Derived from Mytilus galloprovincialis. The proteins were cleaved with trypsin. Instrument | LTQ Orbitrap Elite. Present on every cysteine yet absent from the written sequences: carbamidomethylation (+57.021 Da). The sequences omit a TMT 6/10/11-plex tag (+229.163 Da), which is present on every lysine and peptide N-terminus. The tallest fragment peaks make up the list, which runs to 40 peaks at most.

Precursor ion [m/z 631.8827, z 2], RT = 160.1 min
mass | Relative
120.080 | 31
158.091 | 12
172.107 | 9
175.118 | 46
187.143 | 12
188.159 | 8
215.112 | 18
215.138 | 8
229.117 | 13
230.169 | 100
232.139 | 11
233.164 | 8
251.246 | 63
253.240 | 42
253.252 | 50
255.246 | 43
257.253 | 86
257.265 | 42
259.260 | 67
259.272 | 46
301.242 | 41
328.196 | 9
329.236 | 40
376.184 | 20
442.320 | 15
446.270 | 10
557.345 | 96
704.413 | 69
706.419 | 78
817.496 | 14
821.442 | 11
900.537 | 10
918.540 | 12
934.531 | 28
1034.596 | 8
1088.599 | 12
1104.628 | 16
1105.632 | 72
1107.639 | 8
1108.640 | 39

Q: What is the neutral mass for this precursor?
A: By the relation M = (m/z − 1.00728) × 2, M is 1261.751 Da.

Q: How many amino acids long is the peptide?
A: The peptide has 9 residues.

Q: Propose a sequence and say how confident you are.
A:
1. VIDFITLGR - secure, 99%

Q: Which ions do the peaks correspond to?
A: 120.080 immonium F; 158.091 y1-17; 175.118 y1; 187.143 int IT-28; 215.112 y2-17; 215.138 int IT; 229.117 int ID; 230.169 intact tag; 232.139 y2; 301.242 a1; 328.196 y3-17; 329.236 b1; 376.184 int IDF; 442.320 b2; 446.270 y4; 557.345 b3; 704.413 b4; 706.419 y6; 817.496 b5; 821.442 y7; 900.537 b6-18; 918.540 b6; 934.531 y8

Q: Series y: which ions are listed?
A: y1, y2, y4, y6, y7 and y8.

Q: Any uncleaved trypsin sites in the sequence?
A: Count: 0.

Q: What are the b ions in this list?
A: b1, b2, b3, b4, b5 and b6.

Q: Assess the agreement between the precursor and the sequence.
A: From the calculated m/z, 631.8871, an error of -7.0 ppm follows.